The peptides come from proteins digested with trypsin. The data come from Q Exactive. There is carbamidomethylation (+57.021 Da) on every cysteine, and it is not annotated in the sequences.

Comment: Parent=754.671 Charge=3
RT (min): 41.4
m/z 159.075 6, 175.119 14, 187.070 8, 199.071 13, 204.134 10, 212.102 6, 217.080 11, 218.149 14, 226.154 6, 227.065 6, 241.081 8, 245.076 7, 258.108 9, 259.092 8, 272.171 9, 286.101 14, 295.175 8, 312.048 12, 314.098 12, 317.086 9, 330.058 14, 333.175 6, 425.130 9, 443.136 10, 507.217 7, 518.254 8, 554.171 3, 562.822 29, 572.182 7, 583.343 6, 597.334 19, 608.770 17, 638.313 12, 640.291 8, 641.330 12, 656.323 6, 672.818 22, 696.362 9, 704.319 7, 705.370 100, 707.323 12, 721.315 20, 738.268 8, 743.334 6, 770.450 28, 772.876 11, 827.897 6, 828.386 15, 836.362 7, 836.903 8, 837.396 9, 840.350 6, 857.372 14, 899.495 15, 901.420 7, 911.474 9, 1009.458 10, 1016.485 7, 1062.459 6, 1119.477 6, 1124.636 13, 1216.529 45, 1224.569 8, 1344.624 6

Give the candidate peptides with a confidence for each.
{"EDSEEQTVKPGPEEGTSEEGK": "very high"}

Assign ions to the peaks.
y2: 204.134
y3: 333.175
y7: 707.323
y8: 836.362
y10: 1062.459
y11: 1119.477
y12: 1216.529
y12^2: 608.770
y13: 1344.624
y13^2: 672.818
y15^2: 772.876
y16^2: 836.903
y17^2: 901.420
y19^2: 1009.458
b2: 245.076
b16^2: 857.372
y16-H2O^2: 827.897
y16-NH3^2: 828.386
b2-H2O: 227.065
b3-H2O: 314.098
b4-H2O: 443.136
b5-H2O: 572.182
b12-H2O^2: 640.291
a2: 217.080

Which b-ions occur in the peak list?
b2 and b16.

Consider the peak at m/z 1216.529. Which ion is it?
m/z 1216.529 represents y12, namely the last 12 residues (PGPEEGTSEEGK), charge 1+.